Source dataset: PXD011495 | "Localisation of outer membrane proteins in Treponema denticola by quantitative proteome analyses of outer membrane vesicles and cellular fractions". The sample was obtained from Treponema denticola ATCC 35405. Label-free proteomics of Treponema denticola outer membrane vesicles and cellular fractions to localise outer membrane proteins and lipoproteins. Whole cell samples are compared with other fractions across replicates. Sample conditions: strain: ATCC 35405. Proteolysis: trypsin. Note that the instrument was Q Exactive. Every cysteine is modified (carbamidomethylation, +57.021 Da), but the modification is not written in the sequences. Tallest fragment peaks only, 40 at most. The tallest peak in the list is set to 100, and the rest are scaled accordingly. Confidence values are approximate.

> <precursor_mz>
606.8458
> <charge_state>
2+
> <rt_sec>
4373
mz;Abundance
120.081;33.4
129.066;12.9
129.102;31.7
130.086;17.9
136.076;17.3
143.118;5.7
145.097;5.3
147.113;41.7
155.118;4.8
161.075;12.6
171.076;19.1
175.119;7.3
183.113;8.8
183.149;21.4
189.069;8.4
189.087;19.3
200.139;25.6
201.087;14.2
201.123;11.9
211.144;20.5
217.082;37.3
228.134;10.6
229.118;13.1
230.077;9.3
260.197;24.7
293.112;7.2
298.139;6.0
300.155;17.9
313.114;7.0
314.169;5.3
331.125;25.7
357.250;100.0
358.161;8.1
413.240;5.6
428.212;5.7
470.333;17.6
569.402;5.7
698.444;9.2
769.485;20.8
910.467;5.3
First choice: TDNLAEVLPLK - 0.99
Mods: none
Calculated mass: 1211.6762 Da
Mass error: +0.7 ppm
Explained intensity: 76%
Bonds covered: 9 of 10
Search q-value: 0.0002
Precursor neutral mass: 1211.677 Da
Peak assignments: 129.102: y1-H2O | 130.086: y1-NH3 | 147.113: y1 | 183.149: int. LP-CO | 189.087: a2 | 200.139: int. NL-CO | 201.087: int. AE | 201.123: int. EV-CO | 211.144: int. LP | 217.082: b2 | 228.134: int. NL | 229.118: int. EV | 230.077: int. DN | 260.197: y2 | 300.155: int. AEV | 313.114: b3-H2O | 314.169: int. LAE | 331.125: b3 | 357.250: y3 | 413.240: int. LAEV | 428.212: int. NLAE | 470.333: y4 | 569.402: y5 | 698.444: y6 | 769.485: y7